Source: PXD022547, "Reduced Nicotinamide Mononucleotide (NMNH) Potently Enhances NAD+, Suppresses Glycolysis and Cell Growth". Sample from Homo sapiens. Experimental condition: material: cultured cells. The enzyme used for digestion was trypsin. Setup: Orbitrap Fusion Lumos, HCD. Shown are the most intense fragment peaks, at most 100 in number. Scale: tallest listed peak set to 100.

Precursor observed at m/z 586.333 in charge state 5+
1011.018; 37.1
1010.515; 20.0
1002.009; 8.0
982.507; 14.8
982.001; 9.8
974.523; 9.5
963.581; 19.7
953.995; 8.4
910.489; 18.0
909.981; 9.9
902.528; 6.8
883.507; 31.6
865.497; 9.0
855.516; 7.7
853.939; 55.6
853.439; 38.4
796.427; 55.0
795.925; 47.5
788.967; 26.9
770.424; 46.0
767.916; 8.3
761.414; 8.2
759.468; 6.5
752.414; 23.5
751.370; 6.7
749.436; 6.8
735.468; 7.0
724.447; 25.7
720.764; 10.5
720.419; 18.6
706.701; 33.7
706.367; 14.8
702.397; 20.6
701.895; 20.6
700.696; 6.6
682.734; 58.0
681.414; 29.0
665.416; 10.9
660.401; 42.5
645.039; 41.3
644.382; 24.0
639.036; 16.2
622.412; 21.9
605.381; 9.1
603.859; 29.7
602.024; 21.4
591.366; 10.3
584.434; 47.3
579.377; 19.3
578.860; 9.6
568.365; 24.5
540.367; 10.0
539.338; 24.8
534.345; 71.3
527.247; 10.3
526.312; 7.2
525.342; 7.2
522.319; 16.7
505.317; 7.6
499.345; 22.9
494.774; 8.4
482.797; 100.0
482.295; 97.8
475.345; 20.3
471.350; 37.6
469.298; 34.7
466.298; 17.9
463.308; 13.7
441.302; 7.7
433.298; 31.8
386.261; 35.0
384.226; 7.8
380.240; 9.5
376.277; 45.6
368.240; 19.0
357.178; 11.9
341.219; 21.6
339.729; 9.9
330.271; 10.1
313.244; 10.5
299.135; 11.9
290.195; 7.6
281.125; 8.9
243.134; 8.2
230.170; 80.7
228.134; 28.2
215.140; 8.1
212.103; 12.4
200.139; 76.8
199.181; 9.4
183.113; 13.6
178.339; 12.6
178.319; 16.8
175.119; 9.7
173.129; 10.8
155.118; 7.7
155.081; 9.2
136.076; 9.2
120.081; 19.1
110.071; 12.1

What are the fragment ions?
175.119 -> y1+ +R, 522.319 -> y6++, 578.860 -> y7++ +L, 644.382 -> y8++ +M, 701.895 -> y9++ +D, 795.925 -> y11++ +GM, 853.439 -> y12++ +D, 909.981 -> y13++ +L, 982.001 -> y15++ +GS, 1010.515 -> y16++ +G, 706.367 -> y17+++ +P, 228.134 -> b2+ +NL, 341.219 -> b3+ +I, 1002.009 -> y16-NH3++, 660.401 -> b11-H2O++, 200.139 -> a2+, 110.071 -> immonium H, 120.081 -> immonium F, 230.170 -> tag ion, 702.397 -> y9++ iso1, 706.701 -> y17+++ iso1, 796.427 -> y11++ iso1, 853.939 -> y12++ iso1, 910.489 -> y13++ iso1, 982.507 -> y15++ iso1, 1011.018 -> y16++ iso1

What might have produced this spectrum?
NLILK[TMT6plex]PGGSLDGMDMLHNFLK[TMT6plex]R
Probability correct: 99%

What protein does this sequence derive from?
Neurolysin, mitochondrial (NLN, Q9BYT8), residues 667 to 688.

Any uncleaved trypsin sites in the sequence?
1 skipped, after K21.

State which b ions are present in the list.
b2 and b3.

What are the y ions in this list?
y1, y6, y7, y8, y9, y11, y12, y13, y15, y16 and y17.